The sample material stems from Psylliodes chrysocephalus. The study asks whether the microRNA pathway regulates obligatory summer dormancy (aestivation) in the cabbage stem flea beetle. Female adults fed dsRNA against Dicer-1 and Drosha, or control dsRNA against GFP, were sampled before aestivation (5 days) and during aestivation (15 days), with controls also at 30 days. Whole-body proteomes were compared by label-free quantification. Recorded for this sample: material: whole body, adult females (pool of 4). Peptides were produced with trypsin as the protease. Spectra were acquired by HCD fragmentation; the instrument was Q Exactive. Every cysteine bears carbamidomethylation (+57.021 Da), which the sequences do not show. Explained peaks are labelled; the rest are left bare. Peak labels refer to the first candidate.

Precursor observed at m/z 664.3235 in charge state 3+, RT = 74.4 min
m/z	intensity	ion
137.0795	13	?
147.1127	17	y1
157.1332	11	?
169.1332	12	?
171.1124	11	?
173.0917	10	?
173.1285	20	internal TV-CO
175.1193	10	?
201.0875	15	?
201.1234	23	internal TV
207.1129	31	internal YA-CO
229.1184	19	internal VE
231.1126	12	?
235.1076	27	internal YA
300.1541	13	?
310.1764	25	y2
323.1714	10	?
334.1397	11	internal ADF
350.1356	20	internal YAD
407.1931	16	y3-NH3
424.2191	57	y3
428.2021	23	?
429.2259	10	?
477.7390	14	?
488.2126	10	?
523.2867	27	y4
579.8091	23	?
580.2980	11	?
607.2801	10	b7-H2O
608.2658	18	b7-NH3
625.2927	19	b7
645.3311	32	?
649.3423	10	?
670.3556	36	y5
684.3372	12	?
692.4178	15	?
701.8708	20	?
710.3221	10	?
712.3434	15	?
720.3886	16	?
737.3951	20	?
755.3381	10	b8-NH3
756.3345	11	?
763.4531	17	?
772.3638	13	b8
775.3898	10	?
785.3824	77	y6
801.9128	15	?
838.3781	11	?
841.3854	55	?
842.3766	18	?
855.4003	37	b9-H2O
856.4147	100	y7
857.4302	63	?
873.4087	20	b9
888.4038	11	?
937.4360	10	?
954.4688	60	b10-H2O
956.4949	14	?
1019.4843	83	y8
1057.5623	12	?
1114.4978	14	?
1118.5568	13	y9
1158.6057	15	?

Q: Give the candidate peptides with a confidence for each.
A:
- NGPVEGAFTVYADFVNYK (99%)